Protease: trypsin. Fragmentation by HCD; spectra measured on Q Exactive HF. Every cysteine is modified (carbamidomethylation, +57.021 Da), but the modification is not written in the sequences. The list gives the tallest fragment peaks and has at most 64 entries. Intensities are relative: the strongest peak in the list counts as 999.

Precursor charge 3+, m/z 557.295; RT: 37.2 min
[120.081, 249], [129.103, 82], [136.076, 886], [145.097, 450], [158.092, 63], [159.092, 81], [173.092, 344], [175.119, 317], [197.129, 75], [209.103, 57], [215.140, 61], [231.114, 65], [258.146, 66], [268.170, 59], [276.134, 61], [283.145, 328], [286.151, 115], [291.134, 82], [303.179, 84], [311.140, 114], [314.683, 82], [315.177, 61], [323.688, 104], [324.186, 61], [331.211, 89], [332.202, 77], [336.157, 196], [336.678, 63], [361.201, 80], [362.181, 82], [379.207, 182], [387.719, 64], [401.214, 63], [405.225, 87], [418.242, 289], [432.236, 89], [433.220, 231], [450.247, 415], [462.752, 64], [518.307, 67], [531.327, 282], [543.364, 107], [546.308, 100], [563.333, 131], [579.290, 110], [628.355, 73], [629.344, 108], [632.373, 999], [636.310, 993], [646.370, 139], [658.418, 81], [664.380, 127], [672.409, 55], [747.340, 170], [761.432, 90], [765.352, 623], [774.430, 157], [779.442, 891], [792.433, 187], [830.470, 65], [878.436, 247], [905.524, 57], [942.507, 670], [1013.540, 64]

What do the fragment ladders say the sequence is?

The neutral mass of the precursor (m/z 557.295, 3+) is 1668.863 Da.

y series, read from the C-terminus, beginning at water plus a proton (19.018):
y1 175.119: +156.101 = R
y2 303.179: +128.060 = Q
y4 579.290: +276.111 = maybe E + F; order not shown
y5 636.310: +57.020 = G
y6 765.352: +129.042 = E
y7 878.436: +113.084 = L/I
From the end of the y ladder to the whole peptide (MH+): 791.43 = a stretch that the mass alone does not identify

From a start of one proton (1.007), the b ions read from the N-terminal end:
b(n) 379.207: +378.200 = a stretch that the mass alone does not identify
b(n) 450.247: +71.040 = A
b(n) 563.333: +113.086 = L/I
b(n) 664.380: +101.047 = T
b(n) 792.433: +128.053 = Q
b(n) 905.524: +113.091 = L/I

Reading, N- to C-terminus: [378.200]ALTQLEG[276.111]QR (unresolved stretches are given as masses). Mass does not tell L from I, so L stands for either.

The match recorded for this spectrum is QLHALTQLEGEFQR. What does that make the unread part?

QLH weighs 378.202, for the gap of 378.200.
EF weighs 276.111, for the gap of 276.111.
Total: 1668.858 Da calculated, 1668.863 Da from the precursor.

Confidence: almost certain, 99%
Annotation: y5 (636.310); y6 (765.352); b4 (450.247); y1 (175.119); F immonium (120.081); y7 (878.436); b4-NH3 (433.220); b7 (792.433); b3 (379.207); y6-H2O (747.340); b7-H2O (774.430); b6-H2O (646.370); b5 (563.333); b6 (664.380); y2-NH3 (286.151); y4 (579.290); b6-H2O^2+ (323.688); b5-NH3 (546.308); b4-H2O (432.236); y2 (303.179); b3-NH3 (362.181); b3-H2O (361.201); int LT-H2O (197.129); b7-H2O^2+ (387.719); y1-NH3 (158.092); int LT (215.140); b6-NH3^2+ (324.186); int FQ (276.134); b8 (905.524); int HA (209.103)